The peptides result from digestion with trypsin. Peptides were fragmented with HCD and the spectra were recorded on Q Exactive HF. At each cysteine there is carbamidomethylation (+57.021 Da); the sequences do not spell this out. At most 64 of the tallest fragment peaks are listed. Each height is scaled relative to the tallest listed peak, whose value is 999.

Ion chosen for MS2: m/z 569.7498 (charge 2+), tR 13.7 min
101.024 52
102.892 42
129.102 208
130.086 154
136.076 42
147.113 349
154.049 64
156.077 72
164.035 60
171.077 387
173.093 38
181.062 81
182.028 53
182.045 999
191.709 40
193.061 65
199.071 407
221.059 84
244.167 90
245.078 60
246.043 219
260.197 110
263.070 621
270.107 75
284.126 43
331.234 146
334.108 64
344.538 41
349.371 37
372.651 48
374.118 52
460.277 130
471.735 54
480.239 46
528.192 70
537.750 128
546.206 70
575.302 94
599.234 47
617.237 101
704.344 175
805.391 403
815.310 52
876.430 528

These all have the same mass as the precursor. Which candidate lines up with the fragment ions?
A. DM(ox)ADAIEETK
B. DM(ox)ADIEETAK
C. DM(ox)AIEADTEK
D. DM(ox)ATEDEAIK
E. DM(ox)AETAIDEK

D
The b and y ion matches total 5 for A, 5 for B, 5 for C, 10 for D and 6 for E.

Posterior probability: 99%
Fragment matches: 147.113 y1; 260.197 y2; 331.234 y3; 460.277 y4; 575.302 y5; 704.344 y6; 805.391 y7; 876.430 y8; 263.070 b2; 334.108 b3; 129.102 y1-H2O; 130.086 y1-NH3; 199.071 b2-CH4SO; 270.107 b3-CH4SO; 815.310 b8-CH4SO; 537.750 parent-CH4SO++; 173.093 internal AT; 245.078 internal ED; 374.118 internal EDE